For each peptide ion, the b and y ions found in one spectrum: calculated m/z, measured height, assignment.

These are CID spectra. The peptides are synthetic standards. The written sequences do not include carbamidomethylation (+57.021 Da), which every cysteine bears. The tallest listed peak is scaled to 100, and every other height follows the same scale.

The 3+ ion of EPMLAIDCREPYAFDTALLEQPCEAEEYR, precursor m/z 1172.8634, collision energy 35
338.182  1 y2
467.225  3 y3
527.219  3 y8++
542.264  1 b5
591.248  2 y9++
596.267  5 y4
608.278  1 b10++
655.348  1 b6
656.805  2 b11++
667.305  7 y5
712.312  2 y11++
738.336  1 b12++
768.854  2 y12++
770.375  2 b7
773.855  3 b13++
796.347  5 y6
804.372  1 y13++
847.389  2 b14++
854.896  2 y14++
904.903  2 b15++
912.409  2 y15++
930.406  2 b8
956.378  24 y7
985.944  4 y16++
990.945  11 b17++
1021.462  2 y17++
1047.487  30 b18++
1053.431  100 y8
1086.507  7 b9
1102.994  2 y18++
1104.029  34 b19++
1151.520  16 y19++
1181.489  7 y9
1215.550  6 b10
1216.042  5 y20++
1232.580  32 b21++
1310.532  41 y10
1312.602  9 b11
1361.121  1 b23++
1374.107  4 y22++
1423.616  25 y11
1425.643  9 b24++
1431.621  6 y23++
1461.161  3 b25++
1475.666  4 b12
1488.163  2 y24++
1523.682  5 y25++
1525.683  1 b26++
1536.700  10 y12
1546.703  7 b13
1580.224  2 y26++
1590.204  7 b27++
1607.737  4 y13
1645.744  1 y27++
1671.736  4 b28++
1693.771  2 b14
1694.270  3 y28++
1708.785  2 y14
1808.798  1 b15
1823.812  1 y15
1980.883  1 b17

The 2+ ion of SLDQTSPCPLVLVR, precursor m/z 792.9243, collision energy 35
274.187  3 y2
316.150  2 b3
387.271  34 y3
444.209  4 b4
477.284  1 y8++
486.340  7 y4
545.257  10 b5
632.289  21 b6
635.353  3 y11++
692.866  7 y12++
696.477  11 y6
729.341  1 b7
856.507  3 y7
889.372  4 b8
953.560  100 y8
1040.592  38 y9
1099.509  3 b10
1141.640  15 y10
1198.577  30 b11
1269.698  1 y11
1311.661  3 b12
1410.730  10 b13

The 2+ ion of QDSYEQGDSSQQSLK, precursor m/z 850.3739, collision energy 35
244.093  1 b2
260.197  2 y2
347.229  10 y3
475.287  10 y4
494.188  3 b4
603.346  11 y5
603.784  3 y11++
623.231  12 b5
685.315  3 y12++
690.378  21 y6
728.831  8 y13++
751.289  12 b6
777.410  45 y7
786.345  3 y14++
808.311  2 b7
892.437  19 y8
923.338  11 b8
949.458  100 y9
1010.370  4 b9
1077.517  61 y10
1097.402  2 b10
1206.560  35 y11
1225.460  4 b11
1353.519  6 b12
1369.623  10 y12
1440.551  2 b13
1456.655  12 y13
1553.635  6 b14

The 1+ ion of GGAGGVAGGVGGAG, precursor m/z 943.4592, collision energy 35
300.130  2 b5
360.188  1 y5
399.199  9 b6
417.209  2 y6
470.236  13 b7
474.231  24 y7
527.257  10 b8
545.268  35 y8
584.279  11 b9
644.336  6 y9
683.347  53 b10
701.358  6 y10
740.369  24 b11
758.379  20 y11
797.390  26 b12
829.416  11 y12
868.427  100 b13
886.438  2 y13

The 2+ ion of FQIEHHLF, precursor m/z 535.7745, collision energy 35
166.086  19 y1
276.134  31 b2
277.148  11 y4++
279.170  10 y2
341.669  2 y5++
389.218  9 b3
396.693  10 b6++
398.211  3 y6++
416.229  8 y3
453.235  100 b7++
462.240  31 y7++
518.261  84 b4
553.288  10 y4
655.320  4 b5
682.331  15 y5
792.379  19 b6
795.415  44 y6
905.463  9 b7
923.473  1 y7